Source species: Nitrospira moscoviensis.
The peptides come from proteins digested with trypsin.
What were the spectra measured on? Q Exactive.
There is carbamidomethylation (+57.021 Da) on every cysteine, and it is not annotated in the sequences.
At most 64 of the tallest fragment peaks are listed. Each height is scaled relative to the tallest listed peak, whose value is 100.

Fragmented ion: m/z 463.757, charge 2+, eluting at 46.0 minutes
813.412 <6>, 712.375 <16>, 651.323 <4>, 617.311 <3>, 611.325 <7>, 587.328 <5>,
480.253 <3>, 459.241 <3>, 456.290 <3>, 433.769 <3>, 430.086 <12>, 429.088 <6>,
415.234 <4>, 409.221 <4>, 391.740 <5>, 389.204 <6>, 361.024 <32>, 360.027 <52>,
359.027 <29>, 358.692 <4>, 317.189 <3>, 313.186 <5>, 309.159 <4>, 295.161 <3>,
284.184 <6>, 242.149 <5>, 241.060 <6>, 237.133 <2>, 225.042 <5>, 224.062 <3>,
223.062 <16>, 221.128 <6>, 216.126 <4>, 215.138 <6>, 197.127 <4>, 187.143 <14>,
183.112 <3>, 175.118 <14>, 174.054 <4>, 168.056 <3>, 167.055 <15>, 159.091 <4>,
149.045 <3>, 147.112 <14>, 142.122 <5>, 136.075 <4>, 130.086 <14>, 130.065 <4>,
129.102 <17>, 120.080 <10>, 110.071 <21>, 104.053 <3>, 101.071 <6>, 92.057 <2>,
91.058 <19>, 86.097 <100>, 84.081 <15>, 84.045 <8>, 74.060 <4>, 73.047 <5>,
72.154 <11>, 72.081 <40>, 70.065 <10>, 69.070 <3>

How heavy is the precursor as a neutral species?
925.499 Da, where the mass equals 2 times (m/z − 1.00728).

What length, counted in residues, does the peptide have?
Peptide length = 8 residues.

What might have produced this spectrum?
ITTFFAAR
How sure: 99%
Other candidates: n/a

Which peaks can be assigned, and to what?
y1 (175.118); y3 (317.189); y5 (611.325); y6 (712.375); y7 (813.412); b2 (215.138); b2-H2O (197.127); a2 (187.143); immonium T (74.060); immonium L/I (86.097); immonium F (120.080)

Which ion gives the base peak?
That's immonium L/I at m/z 86.097, in other words the immonium ion of leucine or isoleucine.

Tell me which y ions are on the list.
y1, y3, y5, y6 and y7.